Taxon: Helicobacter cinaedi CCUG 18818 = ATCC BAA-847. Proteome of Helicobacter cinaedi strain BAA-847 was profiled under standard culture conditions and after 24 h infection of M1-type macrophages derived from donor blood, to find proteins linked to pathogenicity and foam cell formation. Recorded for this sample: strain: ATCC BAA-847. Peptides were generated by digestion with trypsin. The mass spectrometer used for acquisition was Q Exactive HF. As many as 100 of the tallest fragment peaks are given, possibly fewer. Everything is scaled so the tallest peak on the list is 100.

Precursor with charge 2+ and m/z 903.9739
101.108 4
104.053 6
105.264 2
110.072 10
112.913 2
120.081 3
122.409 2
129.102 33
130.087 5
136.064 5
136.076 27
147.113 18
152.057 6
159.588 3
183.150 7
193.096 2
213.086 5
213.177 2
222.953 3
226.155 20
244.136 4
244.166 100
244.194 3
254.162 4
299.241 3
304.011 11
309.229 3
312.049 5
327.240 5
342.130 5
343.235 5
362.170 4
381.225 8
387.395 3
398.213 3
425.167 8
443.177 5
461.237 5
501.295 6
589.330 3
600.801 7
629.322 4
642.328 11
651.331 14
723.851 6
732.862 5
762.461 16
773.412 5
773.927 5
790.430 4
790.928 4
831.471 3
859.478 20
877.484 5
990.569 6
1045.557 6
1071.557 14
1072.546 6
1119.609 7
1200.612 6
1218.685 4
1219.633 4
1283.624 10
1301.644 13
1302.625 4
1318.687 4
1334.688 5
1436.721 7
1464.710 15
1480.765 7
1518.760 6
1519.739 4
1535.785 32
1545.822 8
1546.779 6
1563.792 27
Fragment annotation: 147.113: y1+, 244.166: y2+, 1119.609: y10+, 1318.687: y12+, 1545.822: y14+, 773.412: y14++, 1563.792: b14+, 129.102: y1-H2O+, 130.087: y1-NH3+, 226.155: y2-H2O+, 651.331: y12-NH3++, 1546.779: b14-NH3+, 1535.785: a14+, 101.108: immonium K, 120.081: immonium F, 136.076: immonium Y
ID: NFLNAQLANIDVSYPK (0.90)
Molecular formula: C82H127N21O25; Cleavages seen: 5 of 15; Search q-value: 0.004; Protein match: Triosephosphate isomerase (tpiA, A0AAI8QI33); Residues: 145-160; Neutral mass: 1805.933 Da; Order not shown by the fragments: N1-F2, L3-N4, A5-Q6, L7-Y14